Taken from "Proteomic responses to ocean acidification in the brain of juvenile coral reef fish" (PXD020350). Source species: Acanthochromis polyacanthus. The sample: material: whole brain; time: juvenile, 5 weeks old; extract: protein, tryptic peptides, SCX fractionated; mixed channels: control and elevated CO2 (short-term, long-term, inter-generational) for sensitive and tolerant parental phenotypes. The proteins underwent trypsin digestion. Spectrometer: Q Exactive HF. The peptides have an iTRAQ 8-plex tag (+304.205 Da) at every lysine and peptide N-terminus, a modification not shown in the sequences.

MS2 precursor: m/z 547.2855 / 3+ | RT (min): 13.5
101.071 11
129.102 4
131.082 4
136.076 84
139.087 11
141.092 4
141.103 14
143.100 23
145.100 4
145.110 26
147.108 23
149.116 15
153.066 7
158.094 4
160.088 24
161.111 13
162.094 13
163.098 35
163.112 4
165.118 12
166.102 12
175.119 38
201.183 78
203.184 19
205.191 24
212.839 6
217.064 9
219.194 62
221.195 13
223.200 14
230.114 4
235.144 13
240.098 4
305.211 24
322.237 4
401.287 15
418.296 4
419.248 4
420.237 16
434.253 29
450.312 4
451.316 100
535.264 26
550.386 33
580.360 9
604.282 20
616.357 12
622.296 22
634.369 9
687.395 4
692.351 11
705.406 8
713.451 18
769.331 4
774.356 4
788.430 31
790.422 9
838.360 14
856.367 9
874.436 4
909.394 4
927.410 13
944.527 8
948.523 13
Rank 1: DDSM[+15.9949]SAYVK (0.99)
Molecular formula: C56[13C]14H114N16[15N]2O24S
Mass error: -2.3 ppm
Bonds covered: 8 of 8
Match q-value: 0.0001
From protein: Acyl-CoA binding domain containing 7 (A0A3Q1FUJ5)
Protein positions: 69-77
Stretches of unproven order: none
Peak labels: 451.32 y1+, 550.39 y2+, 713.45 y3+, 420.24 b1+, 535.26 b2+, 622.30 b3+, 769.33 b4+, 856.37 b5+, 927.41 b6+, 604.28 b3-H2O+, 838.36 b5-H2O+, 909.39 b6-H2O+, 136.08 immonium Y, 305.21 whole tag